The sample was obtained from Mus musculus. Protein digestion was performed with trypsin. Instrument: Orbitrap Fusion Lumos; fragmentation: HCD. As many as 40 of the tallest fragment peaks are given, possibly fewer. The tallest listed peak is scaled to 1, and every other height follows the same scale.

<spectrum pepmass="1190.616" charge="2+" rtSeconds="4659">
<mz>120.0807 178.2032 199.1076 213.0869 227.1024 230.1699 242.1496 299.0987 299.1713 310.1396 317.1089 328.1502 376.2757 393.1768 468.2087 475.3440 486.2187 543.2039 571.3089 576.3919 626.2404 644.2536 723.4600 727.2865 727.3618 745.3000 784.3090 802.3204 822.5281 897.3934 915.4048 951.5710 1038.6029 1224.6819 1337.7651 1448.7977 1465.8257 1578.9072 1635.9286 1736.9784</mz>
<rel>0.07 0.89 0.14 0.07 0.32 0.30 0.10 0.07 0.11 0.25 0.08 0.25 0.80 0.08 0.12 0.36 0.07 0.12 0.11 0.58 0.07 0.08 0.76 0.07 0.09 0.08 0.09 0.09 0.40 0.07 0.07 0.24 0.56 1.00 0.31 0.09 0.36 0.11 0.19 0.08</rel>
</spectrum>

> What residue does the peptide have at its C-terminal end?
Lysine (K).

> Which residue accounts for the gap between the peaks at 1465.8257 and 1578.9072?
Between the peaks lies a gap of 113.0815, matching leucine or isoleucine (L/I), for which the residue mass is 113.0841.

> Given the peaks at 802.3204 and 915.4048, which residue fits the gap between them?
Spacing 113.0844 -> leucine or isoleucine (L/I), residue mass 113.0841.

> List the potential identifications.
GGSDPETTGIQIWSEVFTVK(+229.16)
Reliability: almost certain

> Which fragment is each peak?
imm F: 120.08
internal-PE-CO: 199.11
internal-DP: 213.09
internal-PE: 227.10
whole tag: 230.17
internal-IQ: 242.15
b4-H2O: 299.10
internal-GIQ: 299.17
internal-PET-H2O: 310.14
b4: 317.11
internal-PET: 328.15
y1: 376.28
y2: 475.34
internal-PETTG: 486.22
b6: 543.20
y3: 576.39
b7-H2O: 626.24
b7: 644.25
y4: 723.46
b8-H2O: 727.29
b8: 745.30
b9-H2O: 784.31
b9: 802.32
y5: 822.53
b10-H2O: 897.39
b10: 915.40
y6: 951.57
y7: 1038.60
y8: 1224.68
y9: 1337.77
y10-NH3: 1448.80
y10: 1465.83
y11: 1578.91
y12: 1635.93
y13: 1736.98

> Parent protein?
Atlastin-3 (Atl3, Q91YH5), residues 110 to 129.

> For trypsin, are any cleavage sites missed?
Zero missed sites.

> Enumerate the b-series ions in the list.
b4, b6, b7, b8, b9 and b10.